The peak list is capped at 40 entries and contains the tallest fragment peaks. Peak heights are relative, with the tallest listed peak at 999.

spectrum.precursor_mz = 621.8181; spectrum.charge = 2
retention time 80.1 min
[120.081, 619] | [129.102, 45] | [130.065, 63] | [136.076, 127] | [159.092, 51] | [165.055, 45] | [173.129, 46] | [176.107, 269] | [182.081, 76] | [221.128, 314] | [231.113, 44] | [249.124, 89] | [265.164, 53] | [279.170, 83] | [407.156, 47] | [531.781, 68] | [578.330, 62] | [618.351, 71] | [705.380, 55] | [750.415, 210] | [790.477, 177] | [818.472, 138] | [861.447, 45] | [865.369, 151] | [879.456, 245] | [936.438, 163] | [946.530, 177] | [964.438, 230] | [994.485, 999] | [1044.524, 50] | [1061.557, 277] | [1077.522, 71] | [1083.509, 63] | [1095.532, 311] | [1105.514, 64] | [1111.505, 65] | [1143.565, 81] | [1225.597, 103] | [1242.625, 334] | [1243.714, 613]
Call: RKFWSLQDY (99%)
PTMs: none | Chemical formula: C59H83N15O15 | Calculated mass: 1241.6193 Da | Intensity explained: 32% | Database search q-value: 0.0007
Peak annotations: 120.081 F immonium; 136.076 Y immonium; 159.092 W immonium; 182.081 y(1); 407.156 y(3)-H2O; 618.351 b(4); 705.380 b(5); 790.477 a(6); 818.472 b(6); 946.530 b(7); 1044.524 b(8)-NH3; 1061.557 b(8); 1242.625 precursor
Likely interfering peptide: FTDEESRVFL, charge 2, m/z 621.80; its peaks: 249.124 b(2); 279.170 y(2); 750.415 y(6); 865.369 b(7); 879.456 y(7); 964.438 b(8); 994.485 y(8); 1095.532 y(9); 1111.505 b(9)

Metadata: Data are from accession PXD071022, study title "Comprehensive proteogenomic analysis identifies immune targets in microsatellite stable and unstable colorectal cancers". Organism of origin: Homo sapiens. No protease was added before measurement. Acquisition instrument: Orbitrap Ascend.